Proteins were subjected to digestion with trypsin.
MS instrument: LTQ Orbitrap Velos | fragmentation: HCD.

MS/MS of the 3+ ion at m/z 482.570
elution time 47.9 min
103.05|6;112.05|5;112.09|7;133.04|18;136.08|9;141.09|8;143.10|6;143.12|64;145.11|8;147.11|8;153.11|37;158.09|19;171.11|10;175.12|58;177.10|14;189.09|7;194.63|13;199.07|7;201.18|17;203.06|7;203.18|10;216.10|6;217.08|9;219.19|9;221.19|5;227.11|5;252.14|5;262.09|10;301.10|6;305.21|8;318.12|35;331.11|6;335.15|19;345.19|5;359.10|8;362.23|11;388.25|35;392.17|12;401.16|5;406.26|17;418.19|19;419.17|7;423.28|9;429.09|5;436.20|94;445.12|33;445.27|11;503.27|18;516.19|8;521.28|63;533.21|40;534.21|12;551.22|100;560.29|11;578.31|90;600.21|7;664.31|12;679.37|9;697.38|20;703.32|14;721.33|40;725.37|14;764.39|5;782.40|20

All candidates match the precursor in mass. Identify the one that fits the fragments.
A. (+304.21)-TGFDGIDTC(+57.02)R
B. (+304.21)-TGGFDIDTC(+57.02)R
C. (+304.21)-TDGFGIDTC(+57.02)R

Chosen: C ((+304.21)-TDGFGIDTC(+57.02)R). Series b and y, matched ions: 9 for A, 7 for B and 11 for C.

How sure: 99%
Identified fragments:
Imm-R-17: 112.09
Imm-C(cam): 133.04
internal GI-28: 143.12
y1-17: 158.09
internal GI: 171.11
y1: 175.12
internal DT-28: 189.09
internal DT-18: 199.07
internal DT: 217.08
internal TC(+57.02): 262.09
whole tag: 305.21
y2-17: 318.12
y2: 335.15
b1: 406.26
y3-18: 418.19
y3-17: 419.17
y3: 436.20
b2-18: 503.27
b2: 521.28
y4-18: 533.21
y4-17: 534.21
y4: 551.22
b3-18: 560.29
b3: 578.31
y5: 664.31
a4: 697.38
y6-18: 703.32
y6: 721.33
b4: 725.37
b5-18: 764.39
b5: 782.40